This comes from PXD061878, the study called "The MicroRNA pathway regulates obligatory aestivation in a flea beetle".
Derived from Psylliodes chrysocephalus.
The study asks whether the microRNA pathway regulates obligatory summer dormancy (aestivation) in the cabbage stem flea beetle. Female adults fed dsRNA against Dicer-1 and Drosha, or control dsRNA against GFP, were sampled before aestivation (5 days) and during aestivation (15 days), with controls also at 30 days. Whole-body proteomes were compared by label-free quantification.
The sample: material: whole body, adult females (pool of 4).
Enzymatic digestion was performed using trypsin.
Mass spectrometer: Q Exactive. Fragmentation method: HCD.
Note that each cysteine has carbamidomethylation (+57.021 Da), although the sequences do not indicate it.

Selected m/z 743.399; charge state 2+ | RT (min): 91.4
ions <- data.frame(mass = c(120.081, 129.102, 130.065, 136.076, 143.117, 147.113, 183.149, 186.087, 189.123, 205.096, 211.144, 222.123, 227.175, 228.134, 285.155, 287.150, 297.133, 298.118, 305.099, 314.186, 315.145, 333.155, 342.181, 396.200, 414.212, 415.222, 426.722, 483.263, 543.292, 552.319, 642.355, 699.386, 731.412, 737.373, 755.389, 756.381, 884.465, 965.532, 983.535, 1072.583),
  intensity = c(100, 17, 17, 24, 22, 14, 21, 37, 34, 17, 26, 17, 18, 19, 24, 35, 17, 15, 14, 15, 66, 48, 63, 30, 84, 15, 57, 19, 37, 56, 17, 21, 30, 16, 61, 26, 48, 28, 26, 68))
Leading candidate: QWVPPFPLFGQVA [80%]
Neutral mass: 1484.783 Da
Matched peaks: imm. F = 120.081 | int PL-CO = 183.149 | int GQ = 186.087 | y2+ = 189.123 | int FG = 205.096 | int PL = 211.144 | int QV = 228.134 | int GQV = 285.155 | a2+ = 287.150 | b2-H2O+ = 297.133 | b2-NH3+ = 298.118 | b2+ = 315.145 | int FGQ = 333.155 | int PPF = 342.181 | b3-H2O+ = 396.200 | b3+ = 414.212 | int PLFGQ = 543.292 | int PPFPL = 552.319 | int PPFPLF = 699.386 | y7+ = 731.412 | b6-H2O+ = 737.373 | b6+ = 755.389 | b8+ = 965.532 | y10+ = 1072.583